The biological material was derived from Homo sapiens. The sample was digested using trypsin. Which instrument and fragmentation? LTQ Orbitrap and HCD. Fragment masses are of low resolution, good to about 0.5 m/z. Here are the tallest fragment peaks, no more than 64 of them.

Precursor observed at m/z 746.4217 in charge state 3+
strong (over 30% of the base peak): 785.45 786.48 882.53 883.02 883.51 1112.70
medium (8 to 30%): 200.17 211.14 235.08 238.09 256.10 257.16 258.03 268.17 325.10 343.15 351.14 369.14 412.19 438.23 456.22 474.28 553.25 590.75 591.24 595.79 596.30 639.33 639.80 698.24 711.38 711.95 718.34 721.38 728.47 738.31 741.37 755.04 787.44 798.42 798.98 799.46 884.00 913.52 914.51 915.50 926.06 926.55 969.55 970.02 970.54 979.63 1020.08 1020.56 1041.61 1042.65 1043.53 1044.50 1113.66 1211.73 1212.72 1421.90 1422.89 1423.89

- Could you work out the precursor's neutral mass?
  The calculation (m/z − 1.00728) × 3 returns 2236.243 Da.

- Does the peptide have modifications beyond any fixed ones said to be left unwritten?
  The answer is no.

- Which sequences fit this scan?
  {"TPTSSPASSPLVAKKPLTTTPR": "high, 99%"}

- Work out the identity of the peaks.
  y7 (785.45), y8 +K (913.52), y9 +K (1041.61), y10 +A (1112.70), y11 +V (1211.73), y13 +PL (1421.90), y14++ +S (755.04), y18++ (926.06), y19++ +S (969.55), y20++ +T (1020.56), b4-H2O (369.14), b6-H2O (553.25), b5-H2O or y4-H2O (456.22), y4 or b5 (474.28), b8-H2O or y13++ (711.38), b9-H2O or y15++ (798.42), y17++ or b18++ (882.53), y7 M+1 (786.48), y8 M+1 (914.51), y9 M+1 (1042.65), y10 M+1 (1113.66), y11 M+1 (1212.72), y13 M+1 (1422.89)

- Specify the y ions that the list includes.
  y7, y8, y9, y10, y11, y13, y14, y18, y19 and y20.

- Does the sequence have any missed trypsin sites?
  missed=1; after K14.

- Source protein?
  Ribosomal RNA processing protein 1 homolog B (RRP1B, Q14684), residues 728 to 749.